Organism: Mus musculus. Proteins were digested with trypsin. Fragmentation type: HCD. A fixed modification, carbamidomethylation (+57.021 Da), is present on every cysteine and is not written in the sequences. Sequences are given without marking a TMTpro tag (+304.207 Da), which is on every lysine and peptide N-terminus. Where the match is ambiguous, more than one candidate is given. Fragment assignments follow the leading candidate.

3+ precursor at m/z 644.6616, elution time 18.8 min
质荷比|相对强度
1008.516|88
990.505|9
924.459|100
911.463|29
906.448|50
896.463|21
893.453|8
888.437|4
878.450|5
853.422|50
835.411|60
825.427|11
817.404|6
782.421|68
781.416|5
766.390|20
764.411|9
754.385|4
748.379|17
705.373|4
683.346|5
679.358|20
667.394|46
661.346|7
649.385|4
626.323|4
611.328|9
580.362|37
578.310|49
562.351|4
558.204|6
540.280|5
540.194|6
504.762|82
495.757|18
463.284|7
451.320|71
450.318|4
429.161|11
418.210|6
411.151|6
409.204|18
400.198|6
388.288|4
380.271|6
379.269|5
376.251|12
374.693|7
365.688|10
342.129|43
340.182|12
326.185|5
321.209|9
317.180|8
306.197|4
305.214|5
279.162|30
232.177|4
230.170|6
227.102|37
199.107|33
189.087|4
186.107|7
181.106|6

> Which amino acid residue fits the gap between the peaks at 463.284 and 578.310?
The distance between the peaks is 115.026, which fits the residue mass of aspartate (D), 115.027.

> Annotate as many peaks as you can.
ion	m/z
y1	451.32
y2	580.36
y3	667.39
y4	782.42
y5	911.46
y6	1008.52
y6 2+	504.76
y7 2+	540.28
b1	376.25
b2	463.28
b3	578.31
b4	679.36
b5	766.39
b6	853.42
b7	924.46
y2-H2O	562.35
y3-H2O	649.39
y4-H2O	764.41
y5-H2O	893.45
y6-H2O	990.51
y6-H2O 2+	495.76
b4-H2O	661.35
b5-H2O	748.38
b6-H2O	835.41
b7-H2O	906.45
a6	825.43
a7	896.46
internal TS	189.09
internal PE-CO	199.11
internal PE	227.10
internal PED	342.13
internal PEDS	429.16
internal PEDSE	558.20
tag ion	305.21

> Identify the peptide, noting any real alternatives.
{"ASDTSSAPEDSEK": 0.99}

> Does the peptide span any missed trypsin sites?
Missed cleavages: none.

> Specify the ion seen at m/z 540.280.
The peak at m/z 540.280 belongs to y7 2+, i.e. the last 7 residues (APEDSEK), charge 2+.

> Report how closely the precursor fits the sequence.
The theoretical value, m/z 644.6612, yields a relative error of +0.7 ppm.